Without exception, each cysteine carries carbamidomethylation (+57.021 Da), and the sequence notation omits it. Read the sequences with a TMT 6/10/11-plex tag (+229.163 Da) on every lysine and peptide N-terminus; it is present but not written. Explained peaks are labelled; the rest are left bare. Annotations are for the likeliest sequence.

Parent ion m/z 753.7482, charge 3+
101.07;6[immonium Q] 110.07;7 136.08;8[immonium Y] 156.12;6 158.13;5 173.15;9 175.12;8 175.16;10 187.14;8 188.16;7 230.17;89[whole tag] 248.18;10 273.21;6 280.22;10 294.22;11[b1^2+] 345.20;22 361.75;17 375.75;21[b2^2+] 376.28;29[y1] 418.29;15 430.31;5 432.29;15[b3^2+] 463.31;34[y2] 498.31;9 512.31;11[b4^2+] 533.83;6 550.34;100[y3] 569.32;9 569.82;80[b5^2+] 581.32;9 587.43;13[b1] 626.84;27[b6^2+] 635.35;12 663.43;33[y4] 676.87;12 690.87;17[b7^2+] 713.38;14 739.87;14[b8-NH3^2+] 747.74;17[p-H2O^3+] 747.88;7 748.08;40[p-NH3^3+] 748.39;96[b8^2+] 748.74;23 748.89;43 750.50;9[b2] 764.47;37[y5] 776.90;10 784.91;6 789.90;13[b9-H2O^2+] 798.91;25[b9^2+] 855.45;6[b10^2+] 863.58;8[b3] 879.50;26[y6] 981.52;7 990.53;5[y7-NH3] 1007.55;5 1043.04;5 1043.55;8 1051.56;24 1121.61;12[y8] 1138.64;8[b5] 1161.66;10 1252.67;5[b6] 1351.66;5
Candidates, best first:
  KYICDNQDTISSK [99%]
Modifications: only the fixed ones
Molecular formula: C89[13C]12H166N21[15N]3O31S
Matched intensity: 69%
Bond coverage: 12 of 12
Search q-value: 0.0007
Taxon: Bos taurus
Specificity: one end was not made by the enzyme
Order not shown by the fragments: none

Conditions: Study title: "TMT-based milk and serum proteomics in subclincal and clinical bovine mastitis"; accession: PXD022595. The sample material stems from Bos taurus. The sample: material: serum. Digestion of the proteins employed trypsin. The instrument was Q Exactive.